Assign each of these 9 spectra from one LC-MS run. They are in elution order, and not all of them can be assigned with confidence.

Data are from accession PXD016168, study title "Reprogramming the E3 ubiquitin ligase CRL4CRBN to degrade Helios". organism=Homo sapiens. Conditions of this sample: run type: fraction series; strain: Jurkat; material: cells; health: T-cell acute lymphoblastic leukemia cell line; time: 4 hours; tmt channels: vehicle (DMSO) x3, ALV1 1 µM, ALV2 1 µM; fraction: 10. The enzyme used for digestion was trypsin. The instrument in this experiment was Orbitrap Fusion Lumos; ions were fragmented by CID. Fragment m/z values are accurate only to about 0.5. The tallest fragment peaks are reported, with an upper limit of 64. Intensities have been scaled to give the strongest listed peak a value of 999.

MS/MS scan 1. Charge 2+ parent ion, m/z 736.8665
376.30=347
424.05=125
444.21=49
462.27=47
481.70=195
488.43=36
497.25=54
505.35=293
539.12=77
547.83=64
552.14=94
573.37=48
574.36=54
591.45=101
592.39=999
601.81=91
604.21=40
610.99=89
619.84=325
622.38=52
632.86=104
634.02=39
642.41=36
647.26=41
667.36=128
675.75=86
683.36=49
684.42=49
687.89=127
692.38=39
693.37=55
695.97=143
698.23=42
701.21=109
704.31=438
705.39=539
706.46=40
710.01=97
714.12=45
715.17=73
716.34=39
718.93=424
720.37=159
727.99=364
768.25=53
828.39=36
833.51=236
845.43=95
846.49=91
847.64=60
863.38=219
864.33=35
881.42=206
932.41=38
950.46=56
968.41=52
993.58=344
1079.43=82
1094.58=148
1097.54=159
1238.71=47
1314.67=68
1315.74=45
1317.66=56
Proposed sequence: SFGSTC(cam)QLSEK(tmt), probability 0.99
PTMs: carbamidomethylation on C6 and a TMT 6/10/11-plex tag on K11
Peak annotations:
376.30 → y1
462.27 → b5-H2O
497.25 → y6++
505.35 → y2
547.83 → y7++
574.36 → y3-H2O
591.45 → y8++
592.39 → y3
610.99 → y9-H2O++
619.84 → y9++
622.38 → b6-H2O
693.37 → y10++
705.39 → y4
706.46 → y4 M+1
727.99 → precursor-H2O++
768.25 → b7
833.51 → y5
863.38 → b8-H2O
881.42 → b8
950.46 → b9-H2O
968.41 → b9
993.58 → y6
1079.43 → b10-H2O
1094.58 → y7
1097.54 → b10
1238.71 → y9

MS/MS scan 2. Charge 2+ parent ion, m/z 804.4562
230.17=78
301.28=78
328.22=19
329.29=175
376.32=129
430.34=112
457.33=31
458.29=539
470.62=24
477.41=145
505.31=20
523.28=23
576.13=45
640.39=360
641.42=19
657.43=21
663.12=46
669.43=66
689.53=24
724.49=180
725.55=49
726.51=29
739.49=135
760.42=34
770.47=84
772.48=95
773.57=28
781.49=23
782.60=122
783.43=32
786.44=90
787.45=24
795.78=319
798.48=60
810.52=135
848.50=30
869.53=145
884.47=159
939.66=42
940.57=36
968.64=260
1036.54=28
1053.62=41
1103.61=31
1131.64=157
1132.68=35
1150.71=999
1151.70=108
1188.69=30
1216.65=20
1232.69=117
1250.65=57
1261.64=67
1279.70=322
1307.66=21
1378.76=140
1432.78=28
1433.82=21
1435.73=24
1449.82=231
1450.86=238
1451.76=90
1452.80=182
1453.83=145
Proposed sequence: (tmt)-VQ(deam)PNEAVYTK(tmt), probability 0.99
PTMs: a TMT 6/10/11-plex tag on the N-terminus, deamidation on Q2 and a TMT 6/10/11-plex tag on K10
Peak annotations:
301.28 → a1
329.29 → b1
376.32 → y1
430.34 → a2
458.29 → b2
477.41 → y2
640.39 → y3
669.43 → b4
739.49 → y4
770.47 → a5
781.49 → b5-NH3
795.78 → precursor-H2O++
798.48 → b5
810.52 → y5
869.53 → b6
939.66 → y6
968.64 → b7
1036.54 → y7-NH3
1053.62 → y7
1103.61 → a8
1131.64 → b8
1150.71 → y8
1151.70 → y8 M+1
1232.69 → b9
1261.64 → y9-H2O
1279.70 → y9

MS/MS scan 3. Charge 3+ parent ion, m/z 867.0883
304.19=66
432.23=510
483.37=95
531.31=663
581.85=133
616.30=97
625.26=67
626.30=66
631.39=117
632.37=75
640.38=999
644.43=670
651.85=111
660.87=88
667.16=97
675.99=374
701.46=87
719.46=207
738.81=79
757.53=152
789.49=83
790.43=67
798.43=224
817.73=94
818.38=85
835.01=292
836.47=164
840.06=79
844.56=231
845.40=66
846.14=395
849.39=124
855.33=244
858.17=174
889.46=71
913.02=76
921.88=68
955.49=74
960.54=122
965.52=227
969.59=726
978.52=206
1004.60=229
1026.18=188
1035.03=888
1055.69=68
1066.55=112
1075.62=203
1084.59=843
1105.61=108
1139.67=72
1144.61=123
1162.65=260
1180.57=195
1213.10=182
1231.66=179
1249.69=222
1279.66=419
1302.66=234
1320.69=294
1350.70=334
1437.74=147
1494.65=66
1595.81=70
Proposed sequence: (tmt)-ESAN(deam)GFETNVASGTC(cam)SIIVQER, probability 0.90
PTMs: a TMT 6/10/11-plex tag on the N-terminus, deamidation on N4 and carbamidomethylation on C15
Peak annotations:
304.19 → y2
432.23 → y3
483.37 → b7++
531.31 → y4
581.85 → y10++
625.26 → y11++
632.37 → b4
640.38 → b10++
644.43 → y5
651.85 → y12-H2O++
660.87 → y12++
667.16 → b11-H2O++
675.99 → b11++
701.46 → y13-H2O++
719.46 → b12++
738.81 → b13-H2O++
757.53 → y6
789.49 → b14-H2O++
798.43 → b14++
818.38 → b6-H2O or y15++
836.47 → b6
844.56 → y7
845.40 → y7 M+1
913.02 → b16-H2O++
921.88 → b16++
965.52 → b7
969.59 → b17-H2O++
978.52 → b17++
1004.60 → y8
1026.18 → b18-H2O++
1035.03 → b18++
1066.55 → b8
1075.62 → b19-H2O++
1084.59 → b19++
1105.61 → y9
1139.67 → b20-H2O++
1144.61 → y10-H2O
1162.65 → y10
1180.57 → b9
1213.10 → b21++
1231.66 → y11-H2O
1249.69 → y11
1279.66 → b10
1302.66 → y12-H2O
1320.69 → y12
1350.70 → b11
1437.74 → b12
1494.65 → b13
1595.81 → b14

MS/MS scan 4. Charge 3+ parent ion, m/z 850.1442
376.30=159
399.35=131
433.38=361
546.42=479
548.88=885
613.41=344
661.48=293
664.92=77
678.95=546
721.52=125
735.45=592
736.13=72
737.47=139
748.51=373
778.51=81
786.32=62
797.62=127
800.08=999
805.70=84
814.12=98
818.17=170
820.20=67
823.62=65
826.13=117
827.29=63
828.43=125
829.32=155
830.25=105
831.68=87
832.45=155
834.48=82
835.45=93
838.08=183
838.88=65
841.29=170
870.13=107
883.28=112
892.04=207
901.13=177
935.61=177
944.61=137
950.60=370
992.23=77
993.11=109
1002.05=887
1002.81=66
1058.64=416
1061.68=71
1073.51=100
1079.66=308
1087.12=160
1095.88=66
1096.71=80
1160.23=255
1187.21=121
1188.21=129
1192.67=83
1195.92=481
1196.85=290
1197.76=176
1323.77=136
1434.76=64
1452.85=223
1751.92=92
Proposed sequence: (tmt)-PLK(tmt)PSDEMIETTSDLGK(tmt), probability 0.99
PTMs: a TMT 6/10/11-plex tag on the N-terminus, a TMT 6/10/11-plex tag on K3 and a TMT 6/10/11-plex tag on K17
Peak annotations:
376.30 → y1
399.35 → b3++
433.38 → y2
546.42 → y3
548.88 → b6++
613.41 → b7++
661.48 → y4
678.95 → b8++
735.45 → b9++
748.51 → y5
797.62 → b3
800.08 → b10++
832.45 → y6-NH3
892.04 → b12-H2O++
901.13 → b12++
935.61 → b13-H2O++
944.61 → b13++
950.60 → y7
993.11 → b14-H2O++
1002.05 → b14++
1058.64 → b15++
1061.68 → y8-H2O
1079.66 → y8
1087.12 → b16++
1096.71 → b6
1192.67 → y9
1323.77 → y10
1434.76 → y11-H2O
1452.85 → y11
1751.92 → y14

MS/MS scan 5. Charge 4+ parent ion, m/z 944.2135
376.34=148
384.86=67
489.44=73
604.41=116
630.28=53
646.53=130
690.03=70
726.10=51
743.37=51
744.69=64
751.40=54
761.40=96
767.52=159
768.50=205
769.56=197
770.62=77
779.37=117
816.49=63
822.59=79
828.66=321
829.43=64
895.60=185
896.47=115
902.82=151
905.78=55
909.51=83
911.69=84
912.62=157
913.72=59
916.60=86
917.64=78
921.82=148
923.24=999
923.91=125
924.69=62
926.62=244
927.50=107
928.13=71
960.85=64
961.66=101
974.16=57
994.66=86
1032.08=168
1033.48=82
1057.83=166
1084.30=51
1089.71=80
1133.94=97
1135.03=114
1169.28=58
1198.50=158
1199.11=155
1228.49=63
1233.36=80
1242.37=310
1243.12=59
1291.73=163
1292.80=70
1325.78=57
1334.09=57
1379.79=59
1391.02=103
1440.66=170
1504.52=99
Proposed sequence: (tmt)-AQHSQSGSTTTSSWDMGSTTQSPSLVQYDLK(tmt), probability 0.90
PTMs: a TMT 6/10/11-plex tag on the N-terminus and a TMT 6/10/11-plex tag on K31
Peak annotations:
376.34 → y1
489.44 → y2
604.41 → y3
646.53 → y9++
690.03 → y10++
767.52 → y4
895.60 → y5
896.47 → y5 M+1
961.66 → b16++
994.66 → y6
1033.48 → b18++
1084.30 → b19++
1089.71 → y7-H2O
1198.50 → b21++
1242.37 → b22++
1291.73 → y9
1292.80 → y9 M+1
1334.09 → b24++
1391.02 → b25++
1440.66 → b26++
1504.52 → b27++

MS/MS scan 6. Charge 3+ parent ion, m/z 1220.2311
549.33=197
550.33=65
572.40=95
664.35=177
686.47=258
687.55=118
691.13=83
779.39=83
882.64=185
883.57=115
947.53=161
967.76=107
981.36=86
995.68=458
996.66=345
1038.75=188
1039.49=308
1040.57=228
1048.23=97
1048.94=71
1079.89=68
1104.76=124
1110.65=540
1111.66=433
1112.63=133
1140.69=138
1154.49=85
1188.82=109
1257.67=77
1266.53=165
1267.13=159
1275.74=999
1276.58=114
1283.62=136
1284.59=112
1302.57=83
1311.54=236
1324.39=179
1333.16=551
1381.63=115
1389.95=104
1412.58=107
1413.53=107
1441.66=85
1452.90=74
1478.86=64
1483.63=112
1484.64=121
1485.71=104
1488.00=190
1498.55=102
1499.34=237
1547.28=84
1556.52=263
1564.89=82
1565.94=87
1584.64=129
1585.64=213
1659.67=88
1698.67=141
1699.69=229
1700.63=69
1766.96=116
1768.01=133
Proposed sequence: (tmt)-ITQNPVIN(deam)GNVALSDGHNTAEEDMEDDTSWR, probability 0.75; alternatively (tmt)-ITQNPVINGNVALSDGHN(deam)TAEEDMEDDTSWR, probability 0.05
These differ only in where the modification sits.
Peak annotations, taking the likeliest candidate:
549.33 → y4
550.33 → y4 M+1
572.40 → b3
664.35 → y5
686.47 → b4
687.55 → b4 M+1
691.13 → b11++
779.39 → y6
882.64 → b6
883.57 → b6 M+1
981.36 → b17++
995.68 → b7
996.66 → b7 M+1
1039.49 → y8
1040.57 → y8 M+1
1048.23 → y18++
1079.89 → b19-H2O++
1104.76 → y19++
1110.65 → b8
1111.66 → b8 M+1
1154.49 → y9
1188.82 → b21++
1283.62 → y10
1284.59 → y10 M+1
1412.58 → y11
1413.53 → y11 M+1
1483.63 → y12
1484.64 → y12 M+1
1498.55 → b26++
1564.89 → b13
1565.94 → b13 M+1
1584.64 → y13
1698.67 → y14
1766.96 → b15
1768.01 → b15 M+1

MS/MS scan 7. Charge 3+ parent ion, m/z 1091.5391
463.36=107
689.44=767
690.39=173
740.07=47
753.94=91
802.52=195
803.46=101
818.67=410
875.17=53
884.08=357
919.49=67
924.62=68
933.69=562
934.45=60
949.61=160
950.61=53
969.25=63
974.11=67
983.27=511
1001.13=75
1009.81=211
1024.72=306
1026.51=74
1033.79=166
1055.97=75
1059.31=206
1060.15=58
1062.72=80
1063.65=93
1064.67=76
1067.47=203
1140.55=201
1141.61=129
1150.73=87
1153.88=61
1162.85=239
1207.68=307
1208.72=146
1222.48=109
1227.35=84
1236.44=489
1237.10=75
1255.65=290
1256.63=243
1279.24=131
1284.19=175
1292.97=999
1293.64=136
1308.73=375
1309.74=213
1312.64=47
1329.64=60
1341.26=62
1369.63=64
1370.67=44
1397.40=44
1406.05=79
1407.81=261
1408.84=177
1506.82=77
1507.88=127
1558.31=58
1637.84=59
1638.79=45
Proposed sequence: (tmt)-YSINSC(cam)SVN(deam)GGHEMVVTGSNFLPESK(tmt), probability 0.95
PTMs: a TMT 6/10/11-plex tag on the N-terminus, carbamidomethylation on C6, deamidation on N9 and a TMT 6/10/11-plex tag on K26
Peak annotations:
463.36 → y2
689.44 → y4
753.94 → b12++ or y12++
802.52 → y5
803.46 → y5 M+1
818.67 → b13++
884.08 → b14++ or y14++
924.62 → b15-H2O++
933.69 → b15++
949.61 → y6
950.61 → y6 M+1
974.11 → b16-H2O++
983.27 → b16++
1009.81 → y17++
1024.72 → b17-H2O++
1033.79 → b17++
1063.65 → y7
1064.67 → y7 M+1
1067.47 → y18++
1140.55 → b8
1141.61 → b8 M+1
1150.73 → y8
1162.85 → b20++
1207.68 → y9
1208.72 → y9 M+1
1227.35 → b21-H2O++
1236.44 → b21++
1255.65 → b9
1256.63 → b9 M+1
1292.97 → b22++
1308.73 → y10
1309.74 → y10 M+1
1312.64 → b10
1369.63 → b11
1370.67 → b11 M+1
1407.81 → y11
1408.84 → y11 M+1
1637.84 → y13
1638.79 → y13 M+1

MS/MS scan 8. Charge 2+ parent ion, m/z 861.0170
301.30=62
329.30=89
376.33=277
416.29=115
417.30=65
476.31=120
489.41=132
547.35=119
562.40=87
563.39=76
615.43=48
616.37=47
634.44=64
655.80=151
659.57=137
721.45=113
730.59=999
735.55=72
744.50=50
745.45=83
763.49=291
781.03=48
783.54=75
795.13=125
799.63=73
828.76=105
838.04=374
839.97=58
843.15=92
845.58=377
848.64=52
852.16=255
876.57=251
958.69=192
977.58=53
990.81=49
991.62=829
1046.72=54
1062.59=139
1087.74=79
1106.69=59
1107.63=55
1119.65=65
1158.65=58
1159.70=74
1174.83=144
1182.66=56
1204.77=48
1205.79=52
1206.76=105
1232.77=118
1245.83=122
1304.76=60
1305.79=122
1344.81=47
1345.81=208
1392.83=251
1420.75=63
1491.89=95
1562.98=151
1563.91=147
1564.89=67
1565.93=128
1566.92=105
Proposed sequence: (tmt)-VFASELN(deam)AGIIK(tmt), probability 0.99
PTMs: a TMT 6/10/11-plex tag on the N-terminus, deamidation on N7 and a TMT 6/10/11-plex tag on K12
Peak annotations:
301.30 → a1
329.30 → b1
376.33 → y1
476.31 → b2
489.41 → y2
547.35 → b3
634.44 → b4
659.57 → y4
730.59 → y5
735.55 → a5
745.45 → b5-H2O
763.49 → b5
845.58 → y6
848.64 → a6
852.16 → precursor-H2O++
876.57 → b6
958.69 → y7
991.62 → b7
1062.59 → b8
1087.74 → y8
1119.65 → b9
1174.83 → y9
1204.77 → a10
1232.77 → b10
1245.83 → y10
1345.81 → b11
1392.83 → y11

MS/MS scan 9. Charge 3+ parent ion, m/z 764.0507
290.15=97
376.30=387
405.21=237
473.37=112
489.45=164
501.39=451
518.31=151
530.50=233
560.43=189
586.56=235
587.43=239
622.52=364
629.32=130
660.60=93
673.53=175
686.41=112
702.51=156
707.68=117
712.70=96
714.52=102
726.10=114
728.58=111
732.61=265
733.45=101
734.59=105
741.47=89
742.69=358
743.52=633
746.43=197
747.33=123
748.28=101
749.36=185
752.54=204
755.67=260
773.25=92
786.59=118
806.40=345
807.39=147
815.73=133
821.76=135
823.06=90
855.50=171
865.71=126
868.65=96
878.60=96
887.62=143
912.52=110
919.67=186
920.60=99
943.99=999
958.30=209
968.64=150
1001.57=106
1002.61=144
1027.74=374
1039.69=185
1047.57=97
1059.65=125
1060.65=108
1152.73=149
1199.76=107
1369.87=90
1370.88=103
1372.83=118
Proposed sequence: (tmt)-EIGPNDGFLAQLC(cam)QLN(deam)DR, probability 0.75; alternatively (tmt)-EIGPNDGFLAQLC(cam)Q(deam)LNDR, probability 0.15
These differ only in where the modification sits.
Peak annotations, taking the likeliest candidate:
290.15 → y2
405.21 → y3
501.39 → a3
518.31 → y4
622.52 → b10++
629.32 → y5-NH3
686.41 → b11++
742.69 → b12++
806.40 → y6
807.39 → y6 M+1
823.06 → b13++
855.50 → b6
912.52 → b7
919.67 → y7
920.60 → y7 M+1
1047.57 → y8
1059.65 → b8